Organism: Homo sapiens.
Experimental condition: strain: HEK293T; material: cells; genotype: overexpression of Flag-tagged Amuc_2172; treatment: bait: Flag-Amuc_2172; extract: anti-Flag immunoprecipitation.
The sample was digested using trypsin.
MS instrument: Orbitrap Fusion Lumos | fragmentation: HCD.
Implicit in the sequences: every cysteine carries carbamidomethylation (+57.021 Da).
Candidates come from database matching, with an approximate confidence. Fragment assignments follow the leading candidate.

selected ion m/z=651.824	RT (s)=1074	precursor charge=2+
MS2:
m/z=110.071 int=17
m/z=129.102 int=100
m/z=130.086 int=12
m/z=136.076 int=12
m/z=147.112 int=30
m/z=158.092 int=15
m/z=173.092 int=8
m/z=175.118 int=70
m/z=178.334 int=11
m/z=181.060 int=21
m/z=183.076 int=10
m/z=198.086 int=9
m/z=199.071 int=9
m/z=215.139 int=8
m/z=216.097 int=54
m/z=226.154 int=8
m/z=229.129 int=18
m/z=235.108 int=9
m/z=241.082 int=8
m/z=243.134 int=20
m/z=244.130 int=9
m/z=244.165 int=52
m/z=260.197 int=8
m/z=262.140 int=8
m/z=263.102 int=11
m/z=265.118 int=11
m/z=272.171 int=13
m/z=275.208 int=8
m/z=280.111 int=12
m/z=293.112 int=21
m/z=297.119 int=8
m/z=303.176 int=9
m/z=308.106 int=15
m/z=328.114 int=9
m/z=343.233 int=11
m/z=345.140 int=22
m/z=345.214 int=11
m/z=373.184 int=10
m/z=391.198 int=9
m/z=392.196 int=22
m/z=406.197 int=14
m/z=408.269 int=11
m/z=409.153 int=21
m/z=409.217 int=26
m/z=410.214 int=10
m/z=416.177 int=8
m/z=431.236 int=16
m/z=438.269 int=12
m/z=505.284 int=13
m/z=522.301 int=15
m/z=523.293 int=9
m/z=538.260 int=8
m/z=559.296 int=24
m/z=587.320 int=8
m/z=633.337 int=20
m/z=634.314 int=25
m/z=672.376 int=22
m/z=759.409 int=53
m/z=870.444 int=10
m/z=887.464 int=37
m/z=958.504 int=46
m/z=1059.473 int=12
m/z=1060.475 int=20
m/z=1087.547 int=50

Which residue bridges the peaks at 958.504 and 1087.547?
The spacing of 129.043 matches glutamate (E), whose residue mass is 129.043.

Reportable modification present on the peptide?
No modifications to list.

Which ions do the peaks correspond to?
y1 175.118 | y2 303.176 | y3 431.236 | y4 559.296 | y5 672.376 | y6 759.409 | y7 887.464 | y8 958.504 | y9 1087.547 | b2 216.097 | b3 345.140 | b4 416.177 | y1-17 158.092 | y7-17 870.444 | b2-18 198.086 | b2-17 199.071 | b3-17 328.114

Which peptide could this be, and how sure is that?
1. SQEAQSLQQQR (99%)

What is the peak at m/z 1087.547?
At m/z 1087.547 the ion is y9, which denotes the last 9 residues (EAQSLQQQR), charge 1+.

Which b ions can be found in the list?
b2, b3 and b4.

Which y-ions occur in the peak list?
y1, y2, y3, y4, y5, y6, y7, y8 and y9.